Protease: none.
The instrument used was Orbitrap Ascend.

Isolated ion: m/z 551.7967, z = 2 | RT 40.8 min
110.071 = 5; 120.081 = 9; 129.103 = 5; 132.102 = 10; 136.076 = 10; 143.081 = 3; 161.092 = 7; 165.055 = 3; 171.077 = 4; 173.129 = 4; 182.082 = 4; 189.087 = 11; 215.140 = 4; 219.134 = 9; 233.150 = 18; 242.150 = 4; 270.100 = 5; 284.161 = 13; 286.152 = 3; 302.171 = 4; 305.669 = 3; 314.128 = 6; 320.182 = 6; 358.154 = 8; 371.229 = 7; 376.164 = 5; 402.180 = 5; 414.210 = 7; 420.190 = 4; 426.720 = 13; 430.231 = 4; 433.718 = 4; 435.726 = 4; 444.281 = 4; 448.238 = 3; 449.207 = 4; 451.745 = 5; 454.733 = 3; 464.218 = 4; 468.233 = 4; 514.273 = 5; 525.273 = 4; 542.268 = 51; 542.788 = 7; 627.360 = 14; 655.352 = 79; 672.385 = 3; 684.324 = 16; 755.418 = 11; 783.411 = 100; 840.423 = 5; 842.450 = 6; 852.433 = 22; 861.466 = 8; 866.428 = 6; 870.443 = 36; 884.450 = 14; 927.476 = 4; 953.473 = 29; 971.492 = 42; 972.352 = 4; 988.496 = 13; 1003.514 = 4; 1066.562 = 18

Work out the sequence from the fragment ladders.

Precursor at m/z 551.7967 and 2+, hence neutral mass 1101.579 Da.

y ions read from the C-terminal end; the starting point is water plus a proton (19.018):
y1 132.102: +113.084 = L/I
y2 233.150: +101.048 = T
y3 320.182: +87.032 = S
y4 448.238: +128.056 = Q
From: last y ion; to: whole peptide (MH+); difference: 654.35 = a gap that this step does not resolve

The b-ion series, read from the N-terminus, with a start of 1.007 (one proton):
b2 286.152: +285.145 = a gap (could be E + R, or V + W, in either order)
b3 414.210: +128.058 = Q
b4 542.268: +128.058 = Q
b5 655.352: +113.084 = L/I
b6 783.411: +128.059 = Q
b7 870.443: +87.032 = S
b8 971.492: +101.049 = T
Last b ion to whole peptide (MH+, less water): 113.08 = L/I

Sequence with mass gaps: <gap 285.145>QQLQSTL. Leu and Ile weigh the same, so both are written L.

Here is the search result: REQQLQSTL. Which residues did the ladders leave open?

RE accounts for the 285.145 gap (calc. 285.144).
The peptide's calculated mass is 1101.578 Da.

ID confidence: 99%
Peak assignments: 783.411 b6, 655.352 b5, 542.268 b4, 971.492 b8, 870.443 b7, 953.473 b8-H2O, 852.433 b7-H2O, 233.150 y2, 627.360 a5, 426.720 b7-H2O^2+, 755.418 a6, 189.087 ST internal, 132.102 y1, 542.788 p-H2O^2+, 161.092 ST-CO internal, 414.210 b3, 320.182 y3, 842.450 a7, 514.273 a4, 242.150 QL internal, 302.171 y3-H2O, 435.726 b7^2+, 430.231 y4-H2O, 171.077 ST-H2O internal, 215.140 y2-H2O, 286.152 b2, 448.238 y4